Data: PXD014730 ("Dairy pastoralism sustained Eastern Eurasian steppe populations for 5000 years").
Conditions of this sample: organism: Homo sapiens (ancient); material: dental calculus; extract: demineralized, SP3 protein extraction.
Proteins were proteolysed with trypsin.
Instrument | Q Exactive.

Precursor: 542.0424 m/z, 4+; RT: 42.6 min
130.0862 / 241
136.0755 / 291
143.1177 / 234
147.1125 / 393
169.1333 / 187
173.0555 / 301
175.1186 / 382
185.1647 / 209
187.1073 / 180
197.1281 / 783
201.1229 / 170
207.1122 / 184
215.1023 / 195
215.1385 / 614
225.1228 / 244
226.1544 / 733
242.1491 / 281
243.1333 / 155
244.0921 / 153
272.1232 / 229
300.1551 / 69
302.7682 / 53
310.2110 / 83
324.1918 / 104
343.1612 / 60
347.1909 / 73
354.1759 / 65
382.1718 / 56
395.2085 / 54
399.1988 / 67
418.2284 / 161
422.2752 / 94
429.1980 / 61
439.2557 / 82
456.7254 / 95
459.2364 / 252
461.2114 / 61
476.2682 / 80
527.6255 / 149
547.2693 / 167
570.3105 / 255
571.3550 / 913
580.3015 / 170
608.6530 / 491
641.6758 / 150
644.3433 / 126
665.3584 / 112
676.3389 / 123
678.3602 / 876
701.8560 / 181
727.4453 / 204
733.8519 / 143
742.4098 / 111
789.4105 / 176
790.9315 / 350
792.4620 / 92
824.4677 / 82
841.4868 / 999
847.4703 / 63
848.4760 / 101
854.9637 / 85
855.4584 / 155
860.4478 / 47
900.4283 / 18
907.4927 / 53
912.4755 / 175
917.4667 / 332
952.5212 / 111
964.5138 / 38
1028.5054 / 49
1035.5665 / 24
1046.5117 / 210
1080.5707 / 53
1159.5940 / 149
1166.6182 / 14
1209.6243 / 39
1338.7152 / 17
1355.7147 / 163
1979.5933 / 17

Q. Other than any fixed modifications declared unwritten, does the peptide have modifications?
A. None to report.

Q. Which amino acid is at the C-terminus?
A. Lysine, i.e. K.

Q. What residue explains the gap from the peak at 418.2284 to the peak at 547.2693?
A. The gap comes to 129.0409. The residue that fits is glutamate (E), residue mass 129.0426.

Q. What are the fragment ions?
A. 130.0862 is y1-NH3 | 147.1125 is y1 | 169.1333 is int. PV-CO | 173.0555 is int. DG | 187.1073 is int. VD-CO | 197.1281 is int. PV | 215.1023 is int. VD | 215.1385 is a2 | 225.1228 is b2-H2O | 226.1544 is int. PK | 243.1333 is b2 | 244.0921 is int. DGA | 272.1232 is int. VDG | 300.1551 is int. LEG | 310.2110 is int. PVL | 324.1918 is b3-H2O | 343.1612 is int. VDGA | 347.1909 is y3 | 395.2085 is y7++ | 418.2284 is y4 | 422.2752 is int. PKPV | 439.2557 is int. PVLE | 459.2364 is y9++ | 527.6255 is y15+++ | 547.2693 is y5 | 570.3105 is y17+++ | 580.3015 is y11++ | 608.6530 is y18+++ | 641.6758 is y19+++ | 644.3433 is b13-H2O++ | 678.3602 is y13++ | 742.4098 is y14++ | 789.4105 is y7 | 790.9315 is y15++ | 854.9637 is y17++ | 855.4584 is y17++ isotope | 860.4478 is y8 | 907.4927 is b9 | 912.4755 is y18++ | 917.4667 is y9 | 1028.5054 is y10-H2O | 1046.5117 is y10 | 1159.5940 is y11 | 1355.7147 is y13

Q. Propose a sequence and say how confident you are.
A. ELVDGAPKPVLEGANKEAAEK
Confidence: confident